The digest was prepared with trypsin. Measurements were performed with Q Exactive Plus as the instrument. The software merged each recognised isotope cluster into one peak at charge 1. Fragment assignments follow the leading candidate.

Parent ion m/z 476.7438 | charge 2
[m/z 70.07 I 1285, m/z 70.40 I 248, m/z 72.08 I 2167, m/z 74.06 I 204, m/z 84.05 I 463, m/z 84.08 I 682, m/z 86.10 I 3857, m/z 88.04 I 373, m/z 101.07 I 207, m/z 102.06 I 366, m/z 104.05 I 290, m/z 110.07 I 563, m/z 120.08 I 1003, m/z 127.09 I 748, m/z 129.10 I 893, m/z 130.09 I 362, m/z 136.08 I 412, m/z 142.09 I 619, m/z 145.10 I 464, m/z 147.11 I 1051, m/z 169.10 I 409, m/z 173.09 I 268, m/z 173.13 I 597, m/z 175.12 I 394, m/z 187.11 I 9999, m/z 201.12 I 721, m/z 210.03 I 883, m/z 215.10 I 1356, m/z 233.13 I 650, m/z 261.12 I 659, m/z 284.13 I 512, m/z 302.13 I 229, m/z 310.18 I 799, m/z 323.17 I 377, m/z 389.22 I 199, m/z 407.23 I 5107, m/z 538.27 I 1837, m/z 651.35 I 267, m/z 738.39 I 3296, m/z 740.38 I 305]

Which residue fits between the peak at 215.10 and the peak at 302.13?
Gap: 87.03 | Match: serine (S) | Residue mass: 87.03

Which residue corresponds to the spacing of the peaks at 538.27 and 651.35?
For a gap of 113.08, the match is leucine or isoleucine (L/I), with residue mass 113.08.

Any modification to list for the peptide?
No, none.

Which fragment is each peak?
- 70.07: imm P
- 72.08: imm V
- 84.08: imm K-NH3
- 86.10: imm L/I
- 88.04: a1
- 104.05: imm M
- 129.10: y1-H2O
- 130.09: y1-NH3
- 136.08: imm Y
- 147.11: y1
- 173.13: int. SI-CO
- 187.11: a2
- 201.12: int. SI
- 215.10: b2
- 261.12: y4-NH3++
- 284.13: b3-H2O
- 302.13: b3
- 310.18: y2
- 389.22: y3-H2O
- 407.23: y3
- 538.27: y4
- 651.35: y5
- 738.39: y6

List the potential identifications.
DVSIMPYK - 99%

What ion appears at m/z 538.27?
The peak at m/z 538.27 is assigned to y4, which represents the last 4 residues (MPYK), charge 1+.

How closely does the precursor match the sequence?
-0.5 ppm, based on a calculated m/z of 476.7441.